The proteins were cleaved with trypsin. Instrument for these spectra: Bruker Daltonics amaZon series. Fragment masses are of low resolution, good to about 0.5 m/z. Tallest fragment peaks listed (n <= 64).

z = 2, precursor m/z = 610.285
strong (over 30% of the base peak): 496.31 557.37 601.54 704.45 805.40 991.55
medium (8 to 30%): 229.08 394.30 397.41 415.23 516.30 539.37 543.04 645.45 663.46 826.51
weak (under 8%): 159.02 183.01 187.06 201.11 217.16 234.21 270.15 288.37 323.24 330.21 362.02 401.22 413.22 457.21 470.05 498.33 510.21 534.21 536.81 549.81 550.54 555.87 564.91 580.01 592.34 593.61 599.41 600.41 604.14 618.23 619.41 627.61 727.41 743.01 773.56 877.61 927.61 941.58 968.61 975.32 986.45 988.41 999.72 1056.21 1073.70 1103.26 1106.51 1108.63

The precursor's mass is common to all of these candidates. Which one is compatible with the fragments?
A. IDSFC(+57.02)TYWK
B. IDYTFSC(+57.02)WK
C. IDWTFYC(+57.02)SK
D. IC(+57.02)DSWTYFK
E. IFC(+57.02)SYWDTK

Which one? C, IDWTFYC(+57.02)SK. Ion types: b and y; matched: 5 for A, 7 for B, 15 for C, 3 for D and 2 for E.

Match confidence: 0.99
Peak annotations: 601.54 [prec-H2O++], 704.45 [y5], 557.37 [y4], 805.40 [y6], 991.55 [y7], 496.31 [y7++], 663.46 [b5], 415.23 [b3], 516.30 [b4], 394.30 [y3], 826.51 [b6], 229.08 [b2], 397.41 [b3-H2O], 645.45 [b5-H2O], 539.37 [y4-H2O], 498.33 [b4-H2O], 234.21 [y2], 1106.51 [y8], 217.16 [y2-NH3], 986.45 [b7]